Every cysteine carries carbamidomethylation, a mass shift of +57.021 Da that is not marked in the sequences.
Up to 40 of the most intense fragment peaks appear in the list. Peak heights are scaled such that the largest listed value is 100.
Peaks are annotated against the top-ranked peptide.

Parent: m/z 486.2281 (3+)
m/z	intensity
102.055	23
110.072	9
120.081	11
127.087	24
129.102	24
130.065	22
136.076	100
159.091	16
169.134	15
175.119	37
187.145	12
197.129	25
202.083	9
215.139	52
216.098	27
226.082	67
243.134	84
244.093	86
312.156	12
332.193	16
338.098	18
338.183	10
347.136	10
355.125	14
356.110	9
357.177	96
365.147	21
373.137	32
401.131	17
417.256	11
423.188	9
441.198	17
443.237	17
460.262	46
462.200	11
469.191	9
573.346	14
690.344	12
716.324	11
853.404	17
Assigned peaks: none
Peptide: no reliable match
Observed mass: 1455.662 Da

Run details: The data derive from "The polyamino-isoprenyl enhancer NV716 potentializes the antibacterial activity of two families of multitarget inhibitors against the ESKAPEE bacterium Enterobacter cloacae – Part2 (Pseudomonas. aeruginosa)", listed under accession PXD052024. Sample organism: Pseudomonas aeruginosa BWHPSA046. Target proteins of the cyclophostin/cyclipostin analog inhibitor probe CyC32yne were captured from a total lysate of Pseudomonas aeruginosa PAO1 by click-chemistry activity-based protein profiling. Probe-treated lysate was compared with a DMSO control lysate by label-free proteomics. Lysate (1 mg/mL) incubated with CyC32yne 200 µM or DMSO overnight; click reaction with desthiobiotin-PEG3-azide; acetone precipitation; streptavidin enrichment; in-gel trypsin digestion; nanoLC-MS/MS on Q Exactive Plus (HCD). Conditions of this sample: strain: PAO1; material: total cell lysate; extract: streptavidin enrichment of desthiobiotin-clicked proteins. Proteolytic enzyme: trypsin. Instrument | Q Exactive Plus. Charge deconvolution was applied to those fragments whose charge was readable.